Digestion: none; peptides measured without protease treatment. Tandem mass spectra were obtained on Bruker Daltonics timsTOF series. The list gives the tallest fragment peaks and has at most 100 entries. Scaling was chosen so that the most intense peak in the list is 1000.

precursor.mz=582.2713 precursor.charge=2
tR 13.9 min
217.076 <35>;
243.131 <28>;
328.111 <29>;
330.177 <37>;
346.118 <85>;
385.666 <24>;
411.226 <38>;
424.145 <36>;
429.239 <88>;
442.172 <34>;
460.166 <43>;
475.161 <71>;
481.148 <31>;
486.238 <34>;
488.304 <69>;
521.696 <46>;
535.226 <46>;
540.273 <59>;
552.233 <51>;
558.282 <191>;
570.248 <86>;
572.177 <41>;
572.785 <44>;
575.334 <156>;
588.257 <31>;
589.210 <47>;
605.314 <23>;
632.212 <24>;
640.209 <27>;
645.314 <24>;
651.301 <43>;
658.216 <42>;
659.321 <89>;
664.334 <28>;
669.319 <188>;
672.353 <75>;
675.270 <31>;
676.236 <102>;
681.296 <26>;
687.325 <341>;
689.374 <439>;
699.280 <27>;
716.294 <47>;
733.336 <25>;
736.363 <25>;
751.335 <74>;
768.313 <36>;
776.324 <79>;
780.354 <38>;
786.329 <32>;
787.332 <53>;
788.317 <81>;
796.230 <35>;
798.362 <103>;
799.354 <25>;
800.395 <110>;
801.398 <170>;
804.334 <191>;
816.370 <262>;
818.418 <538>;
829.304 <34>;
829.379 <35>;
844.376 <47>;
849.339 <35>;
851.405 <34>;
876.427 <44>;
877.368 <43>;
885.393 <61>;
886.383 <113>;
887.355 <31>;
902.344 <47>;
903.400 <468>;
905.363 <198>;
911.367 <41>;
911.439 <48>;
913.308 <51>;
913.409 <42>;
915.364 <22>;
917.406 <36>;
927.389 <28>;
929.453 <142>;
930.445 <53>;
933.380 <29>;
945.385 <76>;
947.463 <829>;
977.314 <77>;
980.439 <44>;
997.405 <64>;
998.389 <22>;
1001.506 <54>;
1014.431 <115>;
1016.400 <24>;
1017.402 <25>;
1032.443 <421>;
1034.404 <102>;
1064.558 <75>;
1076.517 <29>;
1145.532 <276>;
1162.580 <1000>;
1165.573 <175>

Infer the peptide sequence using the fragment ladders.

From precursor m/z 582.2713 and charge 2+, the neutral mass comes to 1162.528 Da.

In the y series, reading runs from the C-terminus and begins at water plus a proton (19.018):
y(n) 488.304: +469.286 = a gap (residues unknown)
y(n) 575.334: +87.030 = S
y(n) 689.374: +114.040 = N
y(n) 818.418: +129.044 = E
y(n) 947.463: +129.045 = E
y(n) 1076.517: +129.054 = E
Last y -> MH+ (whole peptide): 87.02 = S

With a proton (1.007) as the starting point, the b ladder from the N-terminus reads:
b2 217.076: +216.069 = perhaps D + T, or E + S (order unknown)
b3 346.118: +129.042 = E
b4 475.161: +129.043 = E
b5 589.210: +114.049 = N
b6 676.236: +87.026 = S
b7 804.334: +128.098 = K
b8 903.400: +99.066 = V
b9 1032.443: +129.043 = E
The last b ion falls 113.08 short of MH+ minus water, which corresponds to L/I

This spectrum was matched to SEEENSKVEL, which has a computed mass of 1162.535 Da. The steps do not tell L from I, so the letters chosen there are not shown by the ladders.

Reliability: almost certain
Assignments: 217.076: b2 | 243.131: y2-H2O | 328.111: b3-H2O | 330.177: internal-NSK | 346.118: b3 | 429.239: internal-NSKV | 460.166: internal-EENS | 475.161: b4 | 488.304: y4 | 572.177: b5-NH3 | 575.334: y5 | 589.210: b5 | 658.216: b6-H2O | 672.353: y6-NH3 | 676.236: b6 | 689.374: y6 | 786.329: b7-H2O | 800.395: y7-H2O | 801.398: y7-NH3 | 804.334: b7 | 818.418: y7 | 885.393: b8-H2O | 886.383: b8-NH3 | 903.400: b8 | 929.453: y8-H2O | 930.445: y8-NH3 | 947.463: y8 | 1014.431: b9-H2O | 1032.443: b9 | 1076.517: y9